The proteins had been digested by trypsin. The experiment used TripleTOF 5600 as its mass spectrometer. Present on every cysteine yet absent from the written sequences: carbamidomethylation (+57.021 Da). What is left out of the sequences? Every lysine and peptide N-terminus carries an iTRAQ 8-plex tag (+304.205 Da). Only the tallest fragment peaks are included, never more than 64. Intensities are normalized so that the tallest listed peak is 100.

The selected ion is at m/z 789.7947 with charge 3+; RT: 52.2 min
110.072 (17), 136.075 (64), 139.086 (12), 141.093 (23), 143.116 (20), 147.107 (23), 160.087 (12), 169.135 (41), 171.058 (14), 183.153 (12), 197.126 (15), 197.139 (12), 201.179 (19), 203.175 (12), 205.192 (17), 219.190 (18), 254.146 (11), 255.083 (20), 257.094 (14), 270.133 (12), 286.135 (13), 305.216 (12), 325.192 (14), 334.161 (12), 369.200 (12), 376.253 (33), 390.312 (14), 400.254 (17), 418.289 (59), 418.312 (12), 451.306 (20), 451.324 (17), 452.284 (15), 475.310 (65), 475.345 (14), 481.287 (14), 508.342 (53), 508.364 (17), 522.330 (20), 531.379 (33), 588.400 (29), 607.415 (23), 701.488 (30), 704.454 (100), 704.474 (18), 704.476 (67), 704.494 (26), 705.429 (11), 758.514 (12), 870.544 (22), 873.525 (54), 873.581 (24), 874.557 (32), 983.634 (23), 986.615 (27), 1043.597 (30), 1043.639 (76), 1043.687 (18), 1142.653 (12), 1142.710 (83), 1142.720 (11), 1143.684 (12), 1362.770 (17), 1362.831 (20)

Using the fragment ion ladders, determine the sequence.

Neutral mass 2366.362 Da (precursor m/z 789.7947, 3+).

Series: y; read from: C-terminus; start: water plus a proton (19.018):
y1 451.324: +432.306 = K(+304.21)
y2 508.342: +57.018 = G
y3 607.415: +99.073 = V
y4 704.454: +97.039 = P
y6 874.557: +170.103 = maybe A + V, or G + L/I; order not shown
Beyond the last y ion, up to the whole peptide (MH+): 1492.81 = unidentified residues

Stepping through the b ions from the N-terminus, beginning from a proton (1.007):
b1 418.289: +417.282 = L/I with the terminal +304.21
b2 531.379: +113.090 = L/I
b3 588.400: +57.021 = G
b4 701.488: +113.088 = L/I
b5 758.514: +57.026 = G
b6 873.525: +115.011 = D
b7 986.615: +113.090 = L/I
b8 1043.639: +57.024 = G
b9 1142.710: +99.071 = V

The complement of y 874.557 lies 351.11 from b 1142.710: unidentified residues

So far the sequence reads LLGLGDLGV(351.11 Da)(170.103 Da)PVGK, with masses in place of the unread parts. I and L are not distinguished.

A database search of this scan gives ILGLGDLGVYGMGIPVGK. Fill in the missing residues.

The gap of 351.11 is YGM, calculated 351.125.
The gap of 170.103 is GI, calculated 170.106.
The peptide's calculated mass is 2366.386 Da.

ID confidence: 0.99
Peak identities: y4 = 704.454, b9 = 1142.710, b8 = 1043.639, immonium Y = 136.075, b1 = 418.289, b6 = 873.525, y2 = 508.342, PV-28 internal = 169.135, b2 = 531.379, y6 = 874.557, b4 = 701.488, b3 = 588.400, b7 = 986.615, y3 = 607.415, y1 = 451.324, b11 = 1362.770, PV internal = 197.126, b5 = 758.514